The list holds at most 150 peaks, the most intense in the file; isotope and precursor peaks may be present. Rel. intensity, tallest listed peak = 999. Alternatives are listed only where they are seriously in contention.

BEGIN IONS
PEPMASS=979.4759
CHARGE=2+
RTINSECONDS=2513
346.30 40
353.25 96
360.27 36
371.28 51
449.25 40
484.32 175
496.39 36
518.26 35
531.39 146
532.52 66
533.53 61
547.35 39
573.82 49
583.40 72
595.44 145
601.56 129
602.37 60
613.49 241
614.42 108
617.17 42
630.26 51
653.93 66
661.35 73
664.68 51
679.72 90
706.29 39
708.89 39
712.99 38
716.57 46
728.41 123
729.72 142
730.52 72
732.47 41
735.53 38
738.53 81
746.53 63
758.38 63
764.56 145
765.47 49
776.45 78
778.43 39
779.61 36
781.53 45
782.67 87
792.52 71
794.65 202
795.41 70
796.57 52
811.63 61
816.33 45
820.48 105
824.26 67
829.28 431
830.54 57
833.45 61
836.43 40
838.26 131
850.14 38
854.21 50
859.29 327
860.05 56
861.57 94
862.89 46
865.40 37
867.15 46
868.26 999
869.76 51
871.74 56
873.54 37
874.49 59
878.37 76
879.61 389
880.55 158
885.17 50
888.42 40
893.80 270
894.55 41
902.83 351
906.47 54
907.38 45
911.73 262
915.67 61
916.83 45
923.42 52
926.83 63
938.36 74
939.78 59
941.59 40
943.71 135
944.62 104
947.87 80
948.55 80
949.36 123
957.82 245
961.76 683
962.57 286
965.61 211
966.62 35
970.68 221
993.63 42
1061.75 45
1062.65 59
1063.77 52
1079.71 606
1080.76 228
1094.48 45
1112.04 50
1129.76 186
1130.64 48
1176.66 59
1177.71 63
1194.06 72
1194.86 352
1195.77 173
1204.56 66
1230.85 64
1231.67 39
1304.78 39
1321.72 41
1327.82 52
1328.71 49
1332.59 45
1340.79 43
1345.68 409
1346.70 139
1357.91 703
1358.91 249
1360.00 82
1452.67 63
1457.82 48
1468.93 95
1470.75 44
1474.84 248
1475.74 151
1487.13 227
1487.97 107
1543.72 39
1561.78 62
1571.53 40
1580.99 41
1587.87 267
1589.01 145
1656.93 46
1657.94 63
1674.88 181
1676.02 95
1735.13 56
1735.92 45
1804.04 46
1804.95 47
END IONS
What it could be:
1) SK[Label:13C(6)15N(2)]FTEYDNK[Label:13C(6)15N(2)]TDESIEK[Label:13C(6)15N(2)] - 0.99
Error: -0.3 ppm
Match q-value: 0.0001
Organism: Staphylococcus aureus
Measured neutral mass: 1956.937 Da
Ion assignments:
mz,ion
484.32,y4
613.49,y5 +E
728.41,y6 +D
965.61,y8 +K[Label:13C(6)15N(2)]T
1079.71,y9 +N
1194.86,y10 +D
1357.91,y11 +Y
679.72,y11(2+)
1587.87,y13 +TE
794.65,y13(2+)
868.26,y14(2+) +F
371.28,b3 +SK[Label:13C(6)15N(2)]F
601.56,b5 +TE
764.56,b6 +Y
879.61,b7 +D
993.63,b8 +N
1129.76,b9 +K[Label:13C(6)15N(2)]
1230.85,b10 +T
1345.68,b11 +D
1474.84,b12 +E
1561.78,b13 +S
1674.88,b14 +I
838.26,b14(2+)
1804.04,b15 +E
902.83,b15(2+)
595.44,y5-H2O
811.63,y7-H2O
1061.75,y9-H2O
1062.65,y9-NH3
1176.66,y10-H2O
1177.71,y10-NH3
1340.79,y11-NH3
859.29,y14-H2O(2+)
353.25,b3-H2O
583.40,b5-H2O
746.53,b6-H2O
861.57,b7-H2O
1327.82,b11-H2O
1457.82,b12-NH3
1656.93,b14-H2O
1657.94,b14-NH3
829.28,y7 or b14-H2O(2+)
970.68,p-H2O(2+)
602.37,b5 isotope
614.42,y5 isotope
765.47,b6 isotope
880.55,b7 isotope
966.62,y8 isotope
1080.76,y9 isotope
1130.64,b9 isotope
1195.77,y10 isotope
1231.67,b10 isotope
1346.70,b11 isotope
1358.91,y11 isotope
1475.74,b12 isotope
1589.01,y13 isotope
1676.02,b14 isotope
1804.95,b15 isotope

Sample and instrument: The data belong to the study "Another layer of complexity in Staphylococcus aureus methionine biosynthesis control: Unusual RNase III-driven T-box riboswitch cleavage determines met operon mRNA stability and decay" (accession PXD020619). The sample under study is from Staphylococcus aureus subsp. aureus str. Newman. The enzyme used for digestion was trypsin. Fragmentation was done with CID. Low-resolution MS/MS; allow 0.5 m/z on fragment masses.